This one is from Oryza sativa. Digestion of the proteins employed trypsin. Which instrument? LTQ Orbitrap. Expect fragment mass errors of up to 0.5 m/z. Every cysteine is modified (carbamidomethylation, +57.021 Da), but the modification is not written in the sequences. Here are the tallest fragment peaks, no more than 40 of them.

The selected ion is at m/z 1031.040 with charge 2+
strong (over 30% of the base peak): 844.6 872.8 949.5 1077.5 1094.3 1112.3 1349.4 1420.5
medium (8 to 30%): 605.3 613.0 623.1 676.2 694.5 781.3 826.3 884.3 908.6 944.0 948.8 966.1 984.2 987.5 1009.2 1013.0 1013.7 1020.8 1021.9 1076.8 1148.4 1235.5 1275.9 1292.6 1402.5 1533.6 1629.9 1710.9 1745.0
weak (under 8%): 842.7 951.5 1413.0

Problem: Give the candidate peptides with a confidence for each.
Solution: SSAAGPGIAGGSAGAPATFTVVSK [secure]

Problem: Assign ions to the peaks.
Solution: y7 at 781.3, y9 at 949.5, y11 at 1077.5, y12 at 1148.4, y13 at 1235.5, y14 at 1292.6, y15 at 1349.4, y16 at 1420.5, y17 at 1533.6, y19^2 at 844.6, y20 at 1745.0, y20^2 at 872.8, y21^2 at 908.6, y22^2 at 944.0, y23^2 at 987.5, b11 at 826.3, b13 at 984.2, b15 at 1112.3, y16-H2O at 1402.5, b8-H2O at 623.1, b15-H2O at 1094.3, p-H2O^2 at 1021.9

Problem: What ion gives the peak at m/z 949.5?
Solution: The peak at m/z 949.5 is the ion y9, which here means the last 9 residues (PATFTVVSK), charge 1+.

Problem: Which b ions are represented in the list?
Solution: b11, b13 and b15.

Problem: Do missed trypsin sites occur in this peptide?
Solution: No.

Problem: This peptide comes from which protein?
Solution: p0402A09.11 protein (P0402A09.11, Q7F2F5), residues 89 to 112 (not unique: other genes encoding it, 1).